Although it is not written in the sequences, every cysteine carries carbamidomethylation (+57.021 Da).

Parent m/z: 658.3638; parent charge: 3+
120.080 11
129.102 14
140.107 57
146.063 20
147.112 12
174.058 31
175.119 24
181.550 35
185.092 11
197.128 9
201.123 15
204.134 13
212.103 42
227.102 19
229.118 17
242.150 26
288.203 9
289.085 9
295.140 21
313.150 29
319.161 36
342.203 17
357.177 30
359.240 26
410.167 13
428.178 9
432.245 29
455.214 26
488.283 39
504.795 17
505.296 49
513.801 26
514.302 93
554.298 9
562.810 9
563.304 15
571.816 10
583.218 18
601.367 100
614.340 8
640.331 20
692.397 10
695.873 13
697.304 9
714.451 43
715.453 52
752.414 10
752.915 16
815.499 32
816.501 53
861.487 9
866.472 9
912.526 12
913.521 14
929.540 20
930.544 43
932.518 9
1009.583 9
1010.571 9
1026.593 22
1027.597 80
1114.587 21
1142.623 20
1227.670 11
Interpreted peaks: y1 (147.112), y6 (692.397), y10 (1114.587), y11 (1227.670), y11++ (614.340), y12++ (695.873), y13++ (752.414), y15++ (866.472), b2 (242.150), b3 (357.177), y1-H2O (129.102), immonium F (120.080), y13++ isotope (752.915)
Candidates:
- GK[Propionyl]DILYIGDHIFGDILK, 40%
- something else, 60%

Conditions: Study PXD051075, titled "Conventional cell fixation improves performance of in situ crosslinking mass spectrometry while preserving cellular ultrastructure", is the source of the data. The study covers Escherichia coli and Homo sapiens. Sample details: strain: A549; material: cells; treatment: 4% formaldehyde fixation; dose: 1 mM labeling reagent; time: 30 min labeling; medium: Ham's F-12K with 10% FBS. The proteins had been digested by trypsin. Recorded with HCD fragmentation (instrument: Orbitrap Eclipse).